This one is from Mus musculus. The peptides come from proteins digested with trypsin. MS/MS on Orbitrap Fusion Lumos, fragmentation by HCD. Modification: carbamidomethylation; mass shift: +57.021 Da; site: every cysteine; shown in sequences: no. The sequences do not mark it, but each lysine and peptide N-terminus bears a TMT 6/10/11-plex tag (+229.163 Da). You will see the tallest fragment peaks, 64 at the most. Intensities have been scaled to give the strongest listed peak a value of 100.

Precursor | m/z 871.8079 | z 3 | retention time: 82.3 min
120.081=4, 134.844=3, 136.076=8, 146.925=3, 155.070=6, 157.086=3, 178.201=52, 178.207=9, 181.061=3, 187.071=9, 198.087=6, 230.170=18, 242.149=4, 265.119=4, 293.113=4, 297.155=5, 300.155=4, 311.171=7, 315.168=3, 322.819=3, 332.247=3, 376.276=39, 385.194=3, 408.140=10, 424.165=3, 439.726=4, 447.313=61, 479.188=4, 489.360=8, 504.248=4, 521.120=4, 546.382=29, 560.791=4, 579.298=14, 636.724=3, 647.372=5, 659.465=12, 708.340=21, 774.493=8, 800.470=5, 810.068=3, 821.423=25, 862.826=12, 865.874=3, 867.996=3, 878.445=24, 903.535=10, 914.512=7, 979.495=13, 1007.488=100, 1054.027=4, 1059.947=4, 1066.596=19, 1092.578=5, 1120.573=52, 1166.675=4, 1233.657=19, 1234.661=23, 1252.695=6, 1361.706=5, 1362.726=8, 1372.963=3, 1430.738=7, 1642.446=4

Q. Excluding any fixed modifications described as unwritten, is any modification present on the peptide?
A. Negative.

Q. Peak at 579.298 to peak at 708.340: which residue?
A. Subtraction gives 129.042, which matches the residue mass of glutamate (E) (129.043).

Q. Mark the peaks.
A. 120.08 [imm(F)] | 136.08 [imm(Y)] | 187.07 [int(GE)] | 230.17 [intact tag] | 242.15 [int(IQ)] | 265.12 [int(YE-CO)] | 293.11 [int(YE)] | 297.16 [int(QSV-H2O)] | 300.16 [int(ELG)] | 315.17 [int(QSV)] | 376.28 [y1] | 408.14 [int(YED)] | 447.31 [y2] | 546.38 [y3] | 579.30 [b3] | 659.47 [y4] | 708.34 [b4] | 774.49 [y5] | 821.42 [b5] | 878.45 [b6] | 903.54 [y6] | 979.50 [a7] | 1007.49 [b7] | 1066.60 [y7] | 1092.58 [a8] | 1120.57 [b8] | 1233.66 [b9] | 1234.66 [b9 13C] | 1252.70 [y9] | 1361.71 [b10] | 1430.74 [b11-H2O]

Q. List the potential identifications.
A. SFDELGEIIQSVYEDLVAK
Estimated confidence: 99%

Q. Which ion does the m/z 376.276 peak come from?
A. The peak at m/z 376.276 is the ion y1, which here means the last residue (K), charge 1+.

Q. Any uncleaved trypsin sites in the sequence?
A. The peptide contains none.

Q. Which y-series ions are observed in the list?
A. y1, y2, y3, y4, y5, y6, y7 and y9.